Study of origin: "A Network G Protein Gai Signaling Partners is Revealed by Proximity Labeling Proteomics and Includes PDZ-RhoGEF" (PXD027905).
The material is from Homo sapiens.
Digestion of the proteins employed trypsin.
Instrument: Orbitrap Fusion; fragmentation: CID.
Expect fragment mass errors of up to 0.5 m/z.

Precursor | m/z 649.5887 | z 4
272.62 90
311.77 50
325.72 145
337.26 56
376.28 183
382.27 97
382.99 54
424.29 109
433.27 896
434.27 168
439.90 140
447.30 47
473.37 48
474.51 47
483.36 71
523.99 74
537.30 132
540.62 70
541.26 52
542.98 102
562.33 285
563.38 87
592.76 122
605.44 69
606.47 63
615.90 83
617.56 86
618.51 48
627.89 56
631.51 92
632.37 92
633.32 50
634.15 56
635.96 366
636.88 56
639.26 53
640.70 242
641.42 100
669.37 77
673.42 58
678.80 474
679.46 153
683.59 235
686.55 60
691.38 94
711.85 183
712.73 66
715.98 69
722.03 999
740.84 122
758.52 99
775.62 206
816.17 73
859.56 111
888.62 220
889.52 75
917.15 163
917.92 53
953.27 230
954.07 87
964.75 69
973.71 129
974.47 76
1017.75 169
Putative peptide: (+229.16)-GHLLLDSDERPSPEEEEGK(+229.16) (high, 99%)
Chemical formula: C105[13C]8H181N27[15N]2O40; Theoretical neutral mass: 2594.3230 Da; Error: +1.0 ppm; Backbone bonds with an ion: 15 of 18; Protein match: ATP-binding cassette sub-family C member 5 (ABCC5, O15440); Protein's organism: Homo sapiens; Measured neutral mass: 2594.326 Da; Residues the ladder does not order: G1-H2, P11-S12, P13-E14
Ions assigned: y1+ at 376.28, y2+ at 433.27, y3+ at 562.33, y4+ at 691.38, y9++ at 615.90, y11++ at 758.52, y13++ at 859.56, y14++ at 917.15, y15++ at 973.71, b2+ at 424.29, b3+ at 537.30, b4++ at 325.72, b5++ at 382.27, b6++ at 439.90, b7++ at 483.36, b9++ at 605.44, b10++ at 683.59, b12++ at 775.62, b14++ at 888.62, b15++ at 953.27, b15+++ at 635.96, b16++ at 1017.75, b16+++ at 678.80, b17+++ at 722.03, b18+++ at 740.84, y4-H2O+ at 673.42, y2+ isotope at 434.27, y3+ isotope at 563.38